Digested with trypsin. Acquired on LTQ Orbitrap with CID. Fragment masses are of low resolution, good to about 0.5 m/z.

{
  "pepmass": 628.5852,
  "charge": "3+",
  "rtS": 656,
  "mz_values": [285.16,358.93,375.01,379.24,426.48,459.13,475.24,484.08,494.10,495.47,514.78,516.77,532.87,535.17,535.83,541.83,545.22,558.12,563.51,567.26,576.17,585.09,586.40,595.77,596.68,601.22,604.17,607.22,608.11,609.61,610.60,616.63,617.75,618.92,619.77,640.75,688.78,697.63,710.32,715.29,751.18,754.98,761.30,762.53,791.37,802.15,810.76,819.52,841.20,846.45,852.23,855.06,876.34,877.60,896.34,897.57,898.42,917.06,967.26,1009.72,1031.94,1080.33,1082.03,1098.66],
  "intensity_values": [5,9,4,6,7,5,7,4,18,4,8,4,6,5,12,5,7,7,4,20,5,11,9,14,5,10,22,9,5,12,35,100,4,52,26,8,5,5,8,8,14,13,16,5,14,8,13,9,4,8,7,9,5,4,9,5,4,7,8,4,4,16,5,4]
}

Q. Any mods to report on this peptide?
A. Yes, namely oxidation on M11.

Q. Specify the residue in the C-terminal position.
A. R, that is, arginine.

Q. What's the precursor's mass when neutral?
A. Take the m/z, subtract 1.00728, multiply what remains by 3, and you get 1882.734 Da.

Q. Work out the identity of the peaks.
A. 375.01 (y3 +EAR), 604.17 (y5 +ND), 751.18 (y6 +M(ox)), 852.23 (y7 +T), 967.26 (y8 +D), 484.08 (y8^2+), 541.83 (y9^2+ +D), 585.09 (y10^2+ +S), 285.16 (b2 +FH), 715.29 (b6), 802.15 (b7 +S), 459.13 (b8^2+ +D), 516.77 (b9^2+ +D), 567.26 (b10^2+ +T), 855.06 (b15^2+), 791.37 (y14-H2O^2+), 810.76 (b14-H2O^2+), 640.75 (b11^2+ or y11-H2O^2+)

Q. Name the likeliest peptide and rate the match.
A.
#1 FHTEAESDDTM(ox)NDEAR, probability 0.99

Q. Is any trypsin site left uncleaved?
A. None present.